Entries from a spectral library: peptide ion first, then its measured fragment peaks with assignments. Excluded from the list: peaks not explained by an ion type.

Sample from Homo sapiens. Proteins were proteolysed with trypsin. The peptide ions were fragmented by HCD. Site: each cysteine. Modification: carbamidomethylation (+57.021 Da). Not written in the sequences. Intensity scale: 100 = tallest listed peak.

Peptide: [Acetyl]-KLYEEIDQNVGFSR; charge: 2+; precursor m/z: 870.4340
[136.076, 32] "imm(Y)"
[143.118, 36] "a1"
[171.113, 100] "b1"
[175.119, 27] "y1"
[256.202, 41] "a2"
[262.151, 16] "y2"
[266.186, 23] "b2-H2O"
[267.171, 18] "b2-NH3"
[284.197, 29] "b2"
[422.156, 17] "int(YEE)"
[429.250, 19] "b3-H2O"
[447.260, 34] "b3"
[466.241, 51] "y4"
Chance of being right: 0.99